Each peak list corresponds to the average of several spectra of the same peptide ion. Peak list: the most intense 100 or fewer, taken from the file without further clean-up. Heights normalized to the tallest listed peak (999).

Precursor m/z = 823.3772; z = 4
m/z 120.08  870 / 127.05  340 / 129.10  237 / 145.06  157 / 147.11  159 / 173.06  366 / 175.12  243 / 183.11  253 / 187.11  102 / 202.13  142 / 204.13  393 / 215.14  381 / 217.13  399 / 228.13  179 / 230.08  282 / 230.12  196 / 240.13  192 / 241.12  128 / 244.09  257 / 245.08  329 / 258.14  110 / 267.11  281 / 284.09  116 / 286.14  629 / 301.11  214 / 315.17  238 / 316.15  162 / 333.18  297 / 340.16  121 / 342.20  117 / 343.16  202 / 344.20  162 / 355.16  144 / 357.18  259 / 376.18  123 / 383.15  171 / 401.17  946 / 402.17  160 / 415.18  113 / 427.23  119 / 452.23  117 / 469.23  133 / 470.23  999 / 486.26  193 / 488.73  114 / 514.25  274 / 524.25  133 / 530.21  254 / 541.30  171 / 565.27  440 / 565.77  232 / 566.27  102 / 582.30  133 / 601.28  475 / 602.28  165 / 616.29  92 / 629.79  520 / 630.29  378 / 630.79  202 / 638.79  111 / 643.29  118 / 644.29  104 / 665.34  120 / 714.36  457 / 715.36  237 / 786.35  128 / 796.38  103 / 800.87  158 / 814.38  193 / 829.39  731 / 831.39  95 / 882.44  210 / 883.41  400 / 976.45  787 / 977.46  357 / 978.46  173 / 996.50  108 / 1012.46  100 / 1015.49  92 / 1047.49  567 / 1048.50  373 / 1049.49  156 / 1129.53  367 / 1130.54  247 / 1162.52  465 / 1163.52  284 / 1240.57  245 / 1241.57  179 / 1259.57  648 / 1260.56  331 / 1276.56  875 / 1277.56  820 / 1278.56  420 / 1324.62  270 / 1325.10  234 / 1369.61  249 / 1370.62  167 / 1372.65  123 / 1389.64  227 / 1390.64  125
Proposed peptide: GDIDLEPFVTHTMSLDEIN[+0.9840]DAFDLMHEGK
Match probability: 99%
Alternative assignments: nothing close
Modifications: deamidation on N19
Calculated monoisotopic mass: 3289.4795 Da
Taxon: Escherichia coli
Annotation:
ion	m/z
y1	147.11
y2	204.13
y3	333.18
y4	470.23
y5	601.28
y6	714.36
y7	829.39
y8	976.45
y8 2+	488.73
y9	1047.49
y9 2+	524.25
y10	1162.52
b2	173.06
b3	286.14
b4	401.17
b5	514.25
b6	643.29
y1-H2O	129.10
y2-NH3	187.11
y3-H2O	315.17
y3-NH3	316.15
y4-H2O	452.23
b4-H2O	383.15
a2	145.06
a3	258.14
a5	486.26
internal DE	245.08
internal HE	267.11
internal THT	340.16
internal IDL	342.20
internal PFV	344.20
internal FDL	376.18
internal IN[+0.9840]DA	415.18
internal PFVTH	582.30
immonium F	120.08
b4 isotope	402.17
y5 isotope	602.28
y6 isotope	715.36
y8 isotope	977.46
y8 2nd isotope	978.46
y9 isotope	1048.50
y9 2nd isotope	1049.49
y10 isotope	1163.52

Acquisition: Sampled organism(s): Escherichia coli. Method used for fragmentation: HCD.